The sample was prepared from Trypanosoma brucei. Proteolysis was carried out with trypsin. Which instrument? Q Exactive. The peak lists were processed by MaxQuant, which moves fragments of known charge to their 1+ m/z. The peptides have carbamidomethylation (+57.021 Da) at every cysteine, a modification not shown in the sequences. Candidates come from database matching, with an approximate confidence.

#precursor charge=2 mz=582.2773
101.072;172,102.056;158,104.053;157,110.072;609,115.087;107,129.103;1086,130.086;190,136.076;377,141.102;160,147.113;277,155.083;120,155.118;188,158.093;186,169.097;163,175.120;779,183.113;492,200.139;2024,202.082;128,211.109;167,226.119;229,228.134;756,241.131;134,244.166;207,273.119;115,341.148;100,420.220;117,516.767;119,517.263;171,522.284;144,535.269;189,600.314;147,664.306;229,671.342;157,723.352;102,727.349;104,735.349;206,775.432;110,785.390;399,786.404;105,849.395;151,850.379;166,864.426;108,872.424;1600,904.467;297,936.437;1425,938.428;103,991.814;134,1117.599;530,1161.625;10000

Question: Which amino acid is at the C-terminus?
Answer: Arginine (R)

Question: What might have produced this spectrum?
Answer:
#1 NLSNAEVNM(ox)R (99%)

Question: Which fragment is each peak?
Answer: Imm-E 102.056, Imm-M 104.053, y1-NH3 158.093, y1 175.120, a2 200.139, b2-NH3 211.109, b2 228.134, internal-SNA 273.119, y4 535.269, y5-CH4SO 600.314, y5 664.306, y6 735.349, y7-CH4SO 785.390, y7 849.395, y8-CH4SO 872.424, y8 936.437

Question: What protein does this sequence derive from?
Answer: Prefoldin subunit 3 (Tb07.8P12.860, Q57TZ7), residues 145 to 154.

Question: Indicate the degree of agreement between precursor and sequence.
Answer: By calculation the m/z is 582.2773, which means an error of 0.0 ppm.

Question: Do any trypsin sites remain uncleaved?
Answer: Zero.

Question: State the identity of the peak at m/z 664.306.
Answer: At m/z 664.306 the ion is y5, which denotes the last 5 residues (EVNMR), charge 1+.